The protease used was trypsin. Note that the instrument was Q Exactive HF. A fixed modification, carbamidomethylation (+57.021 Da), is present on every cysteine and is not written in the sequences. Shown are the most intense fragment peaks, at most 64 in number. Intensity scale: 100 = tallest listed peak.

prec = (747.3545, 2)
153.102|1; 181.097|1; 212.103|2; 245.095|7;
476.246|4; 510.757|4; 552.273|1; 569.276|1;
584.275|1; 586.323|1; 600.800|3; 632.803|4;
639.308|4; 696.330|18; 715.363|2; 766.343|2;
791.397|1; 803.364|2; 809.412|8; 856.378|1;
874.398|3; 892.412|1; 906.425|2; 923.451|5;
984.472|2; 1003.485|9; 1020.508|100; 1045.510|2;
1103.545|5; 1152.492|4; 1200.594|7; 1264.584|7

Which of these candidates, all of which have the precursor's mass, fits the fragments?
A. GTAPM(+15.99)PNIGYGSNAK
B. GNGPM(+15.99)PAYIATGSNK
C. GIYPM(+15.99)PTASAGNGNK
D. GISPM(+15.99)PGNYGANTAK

Best fit: A
Counting the matched b and y ions gives 10 for A, 0 for B, 0 for C and 0 for D.

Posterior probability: 99%
Marked peaks: 212.10 = b3-H2O | 245.10 = int. PM(+15.99) | 476.25 = y5 | 510.76 = y10++ | 552.27 = y11-CH4SO++ | 569.28 = int. PM(+15.99)PNI | 584.28 = y11++ | 600.80 = y12-CH4SO++ | 632.80 = y12++ | 639.31 = y6 | 696.33 = y7 | 791.40 = y8-H2O | 809.41 = y8 | 906.43 = y9-NH3 | 923.45 = y9 | 1003.49 = y10-NH3 | 1020.51 = y10 | 1103.55 = y11-CH4SO | 1200.59 = y12-CH4SO | 1264.58 = y12